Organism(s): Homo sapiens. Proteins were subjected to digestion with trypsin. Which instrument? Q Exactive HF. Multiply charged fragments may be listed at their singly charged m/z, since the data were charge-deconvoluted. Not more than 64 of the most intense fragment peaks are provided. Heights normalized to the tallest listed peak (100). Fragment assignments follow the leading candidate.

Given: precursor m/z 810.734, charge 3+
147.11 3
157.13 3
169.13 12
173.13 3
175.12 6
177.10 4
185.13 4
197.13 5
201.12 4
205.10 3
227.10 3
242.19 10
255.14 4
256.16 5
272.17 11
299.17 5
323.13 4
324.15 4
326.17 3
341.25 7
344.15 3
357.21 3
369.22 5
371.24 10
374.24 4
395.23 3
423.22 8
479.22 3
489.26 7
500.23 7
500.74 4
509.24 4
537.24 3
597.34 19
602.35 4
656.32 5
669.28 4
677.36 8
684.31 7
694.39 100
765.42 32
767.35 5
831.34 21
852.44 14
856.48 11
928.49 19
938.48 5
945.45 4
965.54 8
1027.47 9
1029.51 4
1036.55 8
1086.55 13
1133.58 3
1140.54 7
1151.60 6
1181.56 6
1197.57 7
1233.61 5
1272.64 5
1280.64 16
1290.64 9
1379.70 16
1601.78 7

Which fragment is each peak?
y1 +R (175.12) | y2 +P (272.17) | y3 +V (371.24) | y5 +PE (597.34) | y5++ (299.17) | y6 +P (694.39) | y7 +A (765.42) | y8 +Y (928.49) | y10 +GT (1086.55) | y11 +F (1233.61) | y12 +G (1290.64) | b5 (537.24) | b6 +F (684.31) | b7 +M[+15.9949] (831.34) | b9 +PV (1027.47) | b10 +L (1140.54) | b11 +G (1197.57) | y2-NH3 (255.14) | y6-NH3 (677.36) | y12-H2O (1272.64) | y17-H2O++ (938.48) | b7-CH4SO (767.35) | b12-CH4SO (1280.64) | b15-CH4SO (1601.78) | a5 (509.24) | int PV-CO (169.13) | int GF-CO (177.10) | int PV (197.13) | int GF (205.10) | int PE (227.10) | int PPE (324.15) | int PEV (326.17) | int PPEV (423.22)

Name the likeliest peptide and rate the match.
LNDGHFM[+15.9949]PVLGFGTYAPPEVPR
P(correct): 99%

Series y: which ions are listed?
y1, y2, y3, y5, y6, y7, y8, y10, y11 and y12.

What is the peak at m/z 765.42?
Peak at m/z 765.42, assigned y7: the last 7 residues (APPEVPR), charge 1+.